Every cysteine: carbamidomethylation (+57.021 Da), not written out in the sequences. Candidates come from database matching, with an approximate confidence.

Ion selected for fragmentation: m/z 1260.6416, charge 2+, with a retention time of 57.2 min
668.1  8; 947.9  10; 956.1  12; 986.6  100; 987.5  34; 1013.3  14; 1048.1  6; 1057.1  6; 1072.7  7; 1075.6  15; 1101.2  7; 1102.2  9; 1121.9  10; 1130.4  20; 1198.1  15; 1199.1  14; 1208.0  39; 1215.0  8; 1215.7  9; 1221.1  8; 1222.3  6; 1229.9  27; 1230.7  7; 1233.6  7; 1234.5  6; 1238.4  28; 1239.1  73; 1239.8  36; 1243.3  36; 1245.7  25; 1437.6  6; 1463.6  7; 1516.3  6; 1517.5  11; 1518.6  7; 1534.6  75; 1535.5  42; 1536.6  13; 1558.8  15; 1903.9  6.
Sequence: TCFSPNRVIGLSSDLQQVGGASAR
Match probability: 0.90
Mods: only the fixed ones | Molecular formula: C105H174N34O36S | Backbone bonds with an ion: 8 of 23 | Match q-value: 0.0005 | Species: Homo sapiens
What each peak is: 986.6 [y10], 987.5 [y10 isotope], 1013.3 [y20 2+], 1057.1 [y21 2+], 1075.6 [b9], 1130.4 [y22 2+], 1245.7 [b11], 1534.6 [b14], 1535.5 [b14 isotope], 1558.8 [y16], 1903.9 [b17]

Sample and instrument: Origin (species): Homo sapiens. The sample: material: cultured cells; health: colorectal cancer; mixed cell lines: SW480 (non-metastatic) and SW620 (metastatic). Digested with trypsin. MS/MS acquired on LTQ Orbitrap Velos. Low-resolution MS/MS; allow 0.5 m/z on fragment masses.